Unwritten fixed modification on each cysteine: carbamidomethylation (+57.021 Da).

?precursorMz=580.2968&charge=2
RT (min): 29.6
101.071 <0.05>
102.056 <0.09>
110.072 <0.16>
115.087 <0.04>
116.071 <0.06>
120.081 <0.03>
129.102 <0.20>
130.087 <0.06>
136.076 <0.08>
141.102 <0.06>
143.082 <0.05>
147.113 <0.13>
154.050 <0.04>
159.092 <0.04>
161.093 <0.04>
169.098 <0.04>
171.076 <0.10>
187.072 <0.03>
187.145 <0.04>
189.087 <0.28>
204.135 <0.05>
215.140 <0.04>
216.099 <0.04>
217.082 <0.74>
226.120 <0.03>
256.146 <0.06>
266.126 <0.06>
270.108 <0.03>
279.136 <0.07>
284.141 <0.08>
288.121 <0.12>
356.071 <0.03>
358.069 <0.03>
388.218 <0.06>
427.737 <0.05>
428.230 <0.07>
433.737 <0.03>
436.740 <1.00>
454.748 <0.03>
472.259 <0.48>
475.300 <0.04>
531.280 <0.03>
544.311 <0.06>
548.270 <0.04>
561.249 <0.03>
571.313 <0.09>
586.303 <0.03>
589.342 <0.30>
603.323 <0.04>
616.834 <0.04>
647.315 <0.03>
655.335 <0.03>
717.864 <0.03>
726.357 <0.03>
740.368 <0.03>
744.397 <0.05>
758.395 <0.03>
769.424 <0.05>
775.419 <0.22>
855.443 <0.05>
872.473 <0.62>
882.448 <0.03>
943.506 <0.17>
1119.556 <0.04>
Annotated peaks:
- y1, 147.113
- y4, 475.300
- y5, 589.342
- y6, 775.419
- y6++, 388.218
- y7, 872.473
- y7++, 436.740
- y8, 943.506
- y8++, 472.259
- b2, 217.082
- b3, 288.121
- y1-H2O, 129.102
- y1-NH3, 130.087
- y6-NH3, 758.395
- y7-NH3, 855.443
- y7-H2O++, 427.737
- y7-NH3++, 428.230
- b3-H2O, 270.108
- a2, 189.087
- internal AP-CO, 141.102
- internal AP, 169.098
- internal NT, 216.099
- internal PW-CO, 256.146
- internal PW, 284.141
- internal PWNTR, 655.335
- immonium E, 102.056
- immonium W, 159.092
Top hit: SEAPWNTRAK
Confidence: high
Modifications: none
Formula: C50H78N16O16
Theoretical neutral mass: 1158.5782 Da
Backbone bonds with an ion: 6 of 9
Termini: one end was not made by the enzyme

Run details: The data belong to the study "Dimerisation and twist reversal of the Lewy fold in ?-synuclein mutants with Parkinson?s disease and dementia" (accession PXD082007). Material from Homo sapiens was analysed. The sample: material: brain; extract: sarkosyl-insoluble fraction; method: label-free LC-MS/MS, Q Exactive Plus. The protease used was trypsin. Fragmentation | HCD.